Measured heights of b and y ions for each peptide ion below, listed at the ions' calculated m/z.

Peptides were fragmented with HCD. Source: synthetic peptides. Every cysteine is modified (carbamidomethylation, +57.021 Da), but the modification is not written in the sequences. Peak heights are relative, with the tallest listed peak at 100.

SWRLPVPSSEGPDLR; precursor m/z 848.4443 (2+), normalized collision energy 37
175.119; 18 y1,
274.119; 14 b2,
288.203; 100 y2,
430.220; 21 b3,
479.235; 2 y9++,
500.283; 1 y4,
543.304; 5 b4,
557.304; 16 y5,
633.838; 1 y12++,
640.357; 1 b5,
647.333; 1 b12++,
711.889; 2 y13++,
739.425; 12 b6,
773.379; 1 y7,
860.411; 2 y8,
923.510; 1 b8,
957.464; 16 y9,
1010.542; 2 b9,
1056.532; 2 y10,
1139.584; 7 b10,
1153.585; 23 y11,
1196.606; 3 b11,
1266.669; 7 y12,
1408.686; 28 b13,
1521.770; 1 b14

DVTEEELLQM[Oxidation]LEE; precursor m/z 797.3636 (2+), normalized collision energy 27
148.060; 73 y1,
215.103; 64 b2,
277.103; 63 y2,
316.150; 41 b3,
445.193; 30 b4,
537.222; 63 y4,
574.235; 43 b5,
665.281; 65 y5,
703.278; 87 b6,
778.365; 43 y6,
816.362; 100 b7,
891.449; 23 y7,
929.446; 71 b8,
1020.492; 10 y8,
1057.505; 31 b9,
1149.534; 6 y9,
1204.540; 66 b10,
1278.577; 3 y10,
1317.624; 9 b11

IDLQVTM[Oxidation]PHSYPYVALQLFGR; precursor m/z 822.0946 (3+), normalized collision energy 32
175.119; 16 y1,
229.118; 86 b2,
232.140; 13 y2,
342.202; 24 b3,
379.209; 16 y3,
470.261; 13 b4,
492.293; 16 y4,
620.352; 40 y5,
733.436; 35 y6,
775.909; 15 y13++,
804.473; 71 y7,
824.436; 62 y14++,
897.953; 8 y15++,
903.541; 22 y8,
948.477; 35 y16++,
998.011; 42 y17++,
1062.041; 20 y18++,
1066.604; 18 y9,
1118.583; 17 y19++,
1145.583; 11 b20++,
1163.657; 100 y10,
1176.096; 11 y20++,
1326.720; 24 y11,
1413.753; 33 y12,
1647.864; 20 y14

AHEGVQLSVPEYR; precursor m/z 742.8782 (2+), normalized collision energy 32
175.119; 17 y1,
209.103; 100 b2,
338.146; 39 b3,
338.182; 25 y2,
395.167; 17 b4,
494.236; 20 b5,
564.278; 40 y4,
622.294; 13 b6,
663.346; 8 y5,
707.360; 22 y12++,
735.378; 10 b7,
750.378; 35 y6,
822.410; 5 b8,
863.462; 29 y7,
921.479; 5 b9,
991.521; 43 y8,
1090.589; 13 y9,
1147.611; 60 y10,
1276.653; 80 y11,
1310.638; 2 b12

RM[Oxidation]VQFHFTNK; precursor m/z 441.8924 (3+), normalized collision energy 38
147.113; 39 y1,
152.576; 3 b2++,
261.156; 38 y2,
266.139; 7 b4++,
304.144; 24 b2,
323.669; 10 y5++,
362.203; 100 y3,
403.212; 36 b3,
408.203; 26 b6++,
481.737; 5 b7++,
509.272; 36 y4,
531.271; 51 b4,
646.331; 12 y5,
678.339; 78 b5,
793.399; 5 y6,
815.398; 11 b6

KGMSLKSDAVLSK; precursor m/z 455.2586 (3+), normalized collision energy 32
147.113; 51 y1,
186.124; 4 b2,
234.145; 100 y2,
317.164; 9 b3,
347.229; 59 y3,
366.707; 4 b7++,
404.196; 10 b4,
424.248; 14 y8++,
446.297; 20 y4,
459.739; 8 b9++,
480.790; 4 y9++,
509.273; 11 b10++,
517.280; 27 b5,
517.334; 27 y5,
524.306; 23 y10++,
565.816; 2 b11++,
589.826; 13 y11++,
609.332; 15 b12++,
618.337; 77 y12++,
632.361; 32 y6,
645.375; 18 b6,
719.393; 98 y7,
732.407; 2 b7,
847.488; 24 y8,
918.471; 5 b9,
960.572; 4 y9,
1017.540; 7 b10,
1047.604; 6 y10

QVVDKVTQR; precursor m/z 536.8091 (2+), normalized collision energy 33
175.119; 14 y1,
228.134; 24 b2,
303.178; 5 y2,
316.198; 9 y5++,
327.203; 4 b3,
373.711; 12 y6++,
404.225; 36 y3,
423.246; 20 y7++,
472.780; 10 y8++,
503.294; 44 y4,
631.389; 51 y5,
669.393; 1 b6,
746.416; 68 y6,
845.484; 100 y7,
898.499; 1 b8,
944.552; 6 y8

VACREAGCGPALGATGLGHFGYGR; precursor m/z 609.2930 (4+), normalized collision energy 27
171.113; 7 b2,
175.119; 1 y1,
232.140; 3 y2,
300.150; 2 y5++,
331.143; 1 b3,
344.166; 1 b6++,
368.680; 2 y6++,
372.677; 1 b7++,
395.204; 1 y3,
397.191; 3 y7++,
435.895; 1 y13+++,
452.225; 8 y4,
452.692; 2 b8++,
453.733; 2 y8++,
481.203; 9 b9++,
482.243; 8 y9++,
487.245; 1 b4,
491.925; 29 y15+++,
510.932; 5 y16+++,
529.729; 8 b10++,
532.767; 13 y10++,
564.275; 2 y17+++,
565.247; 21 b11++,
568.286; 11 y11++,
583.283; 1 y18+++,
596.797; 100 y12++,
599.294; 10 y5,
606.962; 1 y19+++,
616.287; 2 b5,
621.790; 3 b12++,
650.300; 2 b13++,
653.339; 40 y13++,
685.819; 1 b14++,
687.324; 5 b6,
688.857; 15 y14++,
702.010; 1 y21+++,
736.343; 6 b15++,
736.353; 6 y6,
737.383; 24 y15++,
744.346; 8 b7,
755.353; 16 y22+++,
765.894; 13 y16++,
779.032; 12 y23+++,
793.374; 13 y7,
845.910; 1 y17++,
874.420; 2 y18++,
904.376; 9 b8,
906.458; 2 y8,
961.398; 22 b9,
963.480; 4 y9,
1064.527; 3 y10,
1129.488; 5 b11,
1135.564; 1 y11,
1192.586; 3 y12,
1305.670; 1 y13

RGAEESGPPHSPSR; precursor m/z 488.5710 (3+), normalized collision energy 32
175.119; 5 y1,
262.151; 1 y2,
272.130; 1 b5++,
285.167; 2 b3,
292.151; 5 y5++,
315.646; 2 b6++,
340.677; 8 y6++,
344.156; 2 b7++,
359.204; 17 y3,
389.204; 26 y7++,
392.683; 8 b8++,
414.210; 8 b4,
417.714; 5 y8++,
441.209; 2 b9++,
446.236; 35 y4,
461.230; 8 y9++,
509.739; 10 b10++,
525.752; 1 y10++,
543.252; 13 b5,
553.255; 6 b11++,
583.295; 26 y5,
630.284; 6 b6,
645.297; 3 b13++,
654.302; 2 y13++,
680.347; 74 y6,
687.306; 100 b7,
777.400; 4 y7,
784.358; 4 b8,
834.422; 2 y8,
881.411; 1 b9,
921.454; 1 y9

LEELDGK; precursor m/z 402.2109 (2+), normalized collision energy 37
147.113; 18 y1,
204.134; 100 y2,
216.626; 1 y4++,
243.134; 17 b2,
319.161; 57 y3,
372.177; 2 b3,
432.245; 20 y4,
561.288; 13 y5,
690.330; 10 y6